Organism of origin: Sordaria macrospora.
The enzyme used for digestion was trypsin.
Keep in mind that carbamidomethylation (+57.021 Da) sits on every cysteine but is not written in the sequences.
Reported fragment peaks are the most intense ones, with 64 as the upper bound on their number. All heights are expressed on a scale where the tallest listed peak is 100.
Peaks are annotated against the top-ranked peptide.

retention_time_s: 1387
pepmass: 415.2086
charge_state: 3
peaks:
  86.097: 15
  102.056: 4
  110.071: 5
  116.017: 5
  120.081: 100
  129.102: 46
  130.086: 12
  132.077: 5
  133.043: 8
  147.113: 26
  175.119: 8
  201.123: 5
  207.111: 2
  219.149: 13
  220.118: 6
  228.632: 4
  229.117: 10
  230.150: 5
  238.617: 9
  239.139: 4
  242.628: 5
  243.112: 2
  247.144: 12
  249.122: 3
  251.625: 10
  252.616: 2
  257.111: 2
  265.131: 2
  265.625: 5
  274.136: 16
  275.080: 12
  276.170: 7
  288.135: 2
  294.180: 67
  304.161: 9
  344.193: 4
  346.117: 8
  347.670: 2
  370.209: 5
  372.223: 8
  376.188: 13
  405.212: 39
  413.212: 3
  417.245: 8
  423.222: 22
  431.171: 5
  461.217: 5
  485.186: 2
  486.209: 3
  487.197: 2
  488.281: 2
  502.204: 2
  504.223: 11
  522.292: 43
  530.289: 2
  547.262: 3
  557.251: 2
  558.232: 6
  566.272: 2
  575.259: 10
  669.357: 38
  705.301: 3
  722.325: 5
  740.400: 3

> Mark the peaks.
147.113 y1 +K; 294.180 y2 +F; 423.222 y3 +E; 522.292 y4 +V; 669.357 y5 +F; 740.400 y6 +A; 230.150 b2 +TK; 344.193 b3 +N; 504.223 b4 +C; 252.616 b4++; 575.259 b5 +A; 288.135 b5++; 722.325 b6 +F; 129.102 y1-H2O; 130.086 y1-NH3; 276.170 y2-H2O; 405.212 y3-H2O; 486.209 b4-H2O; 487.197 b4-NH3; 557.251 b5-H2O; 558.232 b5-NH3; 705.301 b6-NH3; 547.262 a5; 201.123 int VE-CO; 219.149 int FV-CO; 229.117 int VE; 247.144 int FV; 275.080 int NC; 346.117 int NCA; 376.188 int FVE; 102.056 imm. E; 120.081 imm. F; 133.043 imm. C(cam)

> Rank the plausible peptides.
TKNCAFVEFK
Match confidence: near certain

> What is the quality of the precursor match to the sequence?
The computed m/z is 415.2095; the error is therefore -2.2 ppm.

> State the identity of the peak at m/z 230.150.
mz=230.150; ion=b2; description=the first 2 residues (TK), charge 1+

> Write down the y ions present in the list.
y1, y2, y3, y4, y5 and y6.